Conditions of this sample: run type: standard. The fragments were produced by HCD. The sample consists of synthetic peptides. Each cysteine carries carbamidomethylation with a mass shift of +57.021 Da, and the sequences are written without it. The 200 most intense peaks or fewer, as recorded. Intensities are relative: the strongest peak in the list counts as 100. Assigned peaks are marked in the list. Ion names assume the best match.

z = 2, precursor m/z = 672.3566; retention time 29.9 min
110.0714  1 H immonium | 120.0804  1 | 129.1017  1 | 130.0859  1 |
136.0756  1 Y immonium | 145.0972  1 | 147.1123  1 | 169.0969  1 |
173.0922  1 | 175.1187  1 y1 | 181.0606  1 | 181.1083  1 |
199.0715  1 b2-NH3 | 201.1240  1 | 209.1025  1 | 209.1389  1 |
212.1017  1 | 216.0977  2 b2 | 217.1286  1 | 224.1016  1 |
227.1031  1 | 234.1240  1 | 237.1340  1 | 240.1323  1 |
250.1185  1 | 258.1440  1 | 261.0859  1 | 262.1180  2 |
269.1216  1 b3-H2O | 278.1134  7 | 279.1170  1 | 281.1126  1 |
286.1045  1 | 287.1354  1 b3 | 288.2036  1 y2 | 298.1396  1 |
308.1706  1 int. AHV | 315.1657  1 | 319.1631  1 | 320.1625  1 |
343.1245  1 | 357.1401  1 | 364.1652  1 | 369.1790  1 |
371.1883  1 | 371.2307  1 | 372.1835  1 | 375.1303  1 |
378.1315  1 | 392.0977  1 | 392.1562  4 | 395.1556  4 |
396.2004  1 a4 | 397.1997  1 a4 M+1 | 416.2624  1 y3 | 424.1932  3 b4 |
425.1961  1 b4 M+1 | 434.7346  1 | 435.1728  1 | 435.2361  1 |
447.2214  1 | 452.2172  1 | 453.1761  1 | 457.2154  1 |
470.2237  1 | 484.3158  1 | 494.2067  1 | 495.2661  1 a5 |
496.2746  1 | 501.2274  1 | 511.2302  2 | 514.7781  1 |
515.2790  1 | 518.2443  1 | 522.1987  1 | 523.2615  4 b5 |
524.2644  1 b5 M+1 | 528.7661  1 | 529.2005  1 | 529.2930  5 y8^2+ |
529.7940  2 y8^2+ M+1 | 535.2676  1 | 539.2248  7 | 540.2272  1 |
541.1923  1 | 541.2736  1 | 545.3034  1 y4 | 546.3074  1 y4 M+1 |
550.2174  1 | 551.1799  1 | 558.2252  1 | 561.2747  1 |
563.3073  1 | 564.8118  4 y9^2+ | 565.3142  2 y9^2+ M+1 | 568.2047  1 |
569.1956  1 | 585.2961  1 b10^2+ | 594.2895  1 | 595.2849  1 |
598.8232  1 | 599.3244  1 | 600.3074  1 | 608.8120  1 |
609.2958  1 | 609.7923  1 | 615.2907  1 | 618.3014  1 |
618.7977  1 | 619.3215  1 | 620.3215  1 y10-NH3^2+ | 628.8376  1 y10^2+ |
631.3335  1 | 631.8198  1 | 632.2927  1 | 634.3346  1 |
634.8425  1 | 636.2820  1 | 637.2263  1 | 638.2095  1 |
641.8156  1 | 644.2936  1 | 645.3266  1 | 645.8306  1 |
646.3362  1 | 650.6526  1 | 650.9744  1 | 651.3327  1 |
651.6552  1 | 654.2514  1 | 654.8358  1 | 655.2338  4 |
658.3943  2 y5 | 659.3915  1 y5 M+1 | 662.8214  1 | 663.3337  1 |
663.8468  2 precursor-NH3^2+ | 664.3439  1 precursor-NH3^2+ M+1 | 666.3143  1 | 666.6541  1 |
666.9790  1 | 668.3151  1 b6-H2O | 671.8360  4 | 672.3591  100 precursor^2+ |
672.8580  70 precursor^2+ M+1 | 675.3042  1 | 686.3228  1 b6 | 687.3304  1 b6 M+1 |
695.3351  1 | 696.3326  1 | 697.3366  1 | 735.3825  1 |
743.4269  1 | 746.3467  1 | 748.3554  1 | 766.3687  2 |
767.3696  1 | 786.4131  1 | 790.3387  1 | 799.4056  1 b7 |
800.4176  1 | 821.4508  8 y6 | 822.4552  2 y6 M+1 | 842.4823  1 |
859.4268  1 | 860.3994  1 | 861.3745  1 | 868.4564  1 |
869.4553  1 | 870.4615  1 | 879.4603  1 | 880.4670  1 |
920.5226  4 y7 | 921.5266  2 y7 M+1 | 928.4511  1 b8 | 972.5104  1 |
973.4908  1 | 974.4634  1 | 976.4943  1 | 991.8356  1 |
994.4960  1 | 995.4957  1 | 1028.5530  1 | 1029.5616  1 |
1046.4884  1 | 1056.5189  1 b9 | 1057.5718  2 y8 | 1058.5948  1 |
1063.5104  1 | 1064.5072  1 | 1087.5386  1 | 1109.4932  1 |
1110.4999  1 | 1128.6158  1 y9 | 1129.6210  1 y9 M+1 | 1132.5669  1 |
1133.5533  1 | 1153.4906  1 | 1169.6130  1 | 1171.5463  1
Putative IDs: {"SQAHVYLEQIR": "high"}
Calculated monoisotopic mass: 1342.6993 Da | Error: -0.5 ppm | Share of listed intensity explained: 72% | Backbone bonds with an ion: 10 of 10 | Observed mass: 1342.699 Da